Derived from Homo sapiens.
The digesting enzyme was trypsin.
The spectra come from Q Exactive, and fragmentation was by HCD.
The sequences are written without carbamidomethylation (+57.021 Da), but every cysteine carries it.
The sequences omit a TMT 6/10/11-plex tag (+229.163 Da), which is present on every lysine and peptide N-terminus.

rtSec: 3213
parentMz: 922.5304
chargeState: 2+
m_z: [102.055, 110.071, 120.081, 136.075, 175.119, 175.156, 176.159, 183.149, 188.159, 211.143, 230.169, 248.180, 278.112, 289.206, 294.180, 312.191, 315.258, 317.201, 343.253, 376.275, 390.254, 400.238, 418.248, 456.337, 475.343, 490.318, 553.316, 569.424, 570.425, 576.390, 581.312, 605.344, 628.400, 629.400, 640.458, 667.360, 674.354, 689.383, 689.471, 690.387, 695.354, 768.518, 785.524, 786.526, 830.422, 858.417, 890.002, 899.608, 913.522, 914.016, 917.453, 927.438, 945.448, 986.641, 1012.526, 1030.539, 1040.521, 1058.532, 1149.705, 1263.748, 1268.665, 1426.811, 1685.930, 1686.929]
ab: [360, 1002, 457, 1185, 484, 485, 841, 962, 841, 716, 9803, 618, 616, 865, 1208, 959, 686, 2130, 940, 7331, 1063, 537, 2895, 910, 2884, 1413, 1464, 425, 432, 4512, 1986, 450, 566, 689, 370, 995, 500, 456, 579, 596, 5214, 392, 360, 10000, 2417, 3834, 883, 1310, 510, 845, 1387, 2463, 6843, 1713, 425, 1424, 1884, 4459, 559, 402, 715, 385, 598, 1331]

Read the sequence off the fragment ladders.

The uncharged mass of the precursor at m/z 922.5304 (2+) is 1843.046 Da.

Reading the y ions from the C-terminus, with water plus a proton (19.018) as the start:
y1 376.275: +357.257 = K(+229.16)
y2 475.343: +99.068 = V
y3 576.390: +101.047 = T
y4 689.471: +113.081 = L/I
y5 786.526: +97.055 = P
y6 899.608: +113.082 = L/I
y7 986.641: +87.033 = S
y8 1149.705: +163.064 = Y
y9 1263.748: +114.043 = N
y10 1426.811: +163.063 = Y
From the end of the y ladder to the whole peptide (MH+): 417.24 = perhaps G + M, or S + T, after taking off the terminal +229.16 (order unknown)

b series read N-terminus first; origin at a proton (1.007):
b1 317.201: +316.194 = S with the terminal +229.16
b2 418.248: +101.047 = T
b3 581.312: +163.064 = Y
b4 695.354: +114.042 = N
b5 858.417: +163.063 = Y
b6 945.448: +87.031 = S
b7 1058.532: +113.084 = L/I
b9 1268.665: +210.133 = perhaps L/I + P (order unknown)
Gap between the last b ion and the whole peptide (MH+, less water): 557.38 = an open gap

Calculated mass 1843.050 Da; matched peptide STYNYSLPITVK. The masses do not tell L from I, so that choice is not read from the ladders.

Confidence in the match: 99%
Annotated peaks:
m/z 376.275: y1
m/z 475.343: y2
m/z 576.390: y3
m/z 689.471: y4
m/z 786.526: y5
m/z 899.608: y6
m/z 986.641: y7
m/z 1149.705: y8
m/z 1263.748: y9
m/z 1426.811: y10
m/z 317.201: b1
m/z 418.248: b2
m/z 581.312: b3
m/z 695.354: b4
m/z 858.417: b5
m/z 945.448: b6
m/z 1058.532: b7
m/z 1268.665: b9
m/z 768.518: y5-H2O
m/z 400.238: b2-H2O
m/z 927.438: b6-H2O
m/z 1040.521: b7-H2O
m/z 289.206: a1
m/z 390.254: a2
m/z 553.316: a3
m/z 667.360: a4
m/z 830.422: a5
m/z 917.453: a6
m/z 1030.539: a7
m/z 913.522: parent-H2O++
m/z 914.016: parent-NH3++
m/z 183.149: int LP-CO
m/z 211.143: int LP
m/z 278.112: int YN
m/z 294.180: int PIT-H2O
m/z 312.191: int PIT
m/z 136.075: immonium Y
m/z 230.169: tag ion